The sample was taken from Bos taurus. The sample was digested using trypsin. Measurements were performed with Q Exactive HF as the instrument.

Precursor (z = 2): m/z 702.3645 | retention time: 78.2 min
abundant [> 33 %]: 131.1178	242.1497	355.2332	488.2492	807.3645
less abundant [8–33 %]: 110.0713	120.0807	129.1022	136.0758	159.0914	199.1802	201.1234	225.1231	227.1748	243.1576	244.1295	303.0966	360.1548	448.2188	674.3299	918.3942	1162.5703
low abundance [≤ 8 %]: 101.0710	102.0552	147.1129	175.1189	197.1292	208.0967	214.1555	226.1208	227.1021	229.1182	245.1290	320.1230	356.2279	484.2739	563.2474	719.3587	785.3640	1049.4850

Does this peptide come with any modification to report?
No reportable modification.

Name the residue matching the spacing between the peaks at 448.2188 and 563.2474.
Gap 115.0286: aspartate (D), residue mass 115.0269.

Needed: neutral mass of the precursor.
It comes to 1402.714 Da, via (m/z − 1.00728) × 2.

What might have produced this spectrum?
LQLLEPFDKWD
Match probability: 0.99
Other candidates: n/a

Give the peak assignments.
{"imm. Q": 101.0710, "imm. E": 102.0552, "imm. F": 120.0807, "imm. W": 159.0914, "LL-CO internal": 199.1802, "a2": 214.1555, "b2-NH3": 225.1231, "EP internal": 227.1021, "LL internal": 227.1748, "b2": 242.1497, "DK internal": 244.1295, "PF internal": 245.1290, "y2": 320.1230, "b3": 355.2332, "PFD internal": 360.1548, "y3": 448.2188, "QLLE internal": 484.2739, "PFDK internal": 488.2492, "y4": 563.2474, "PFDKW internal": 674.3299, "y6": 807.3645, "y7-H2O": 918.3942, "y8": 1049.4850, "y9": 1162.5703}

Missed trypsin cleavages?
1 altogether: after K9.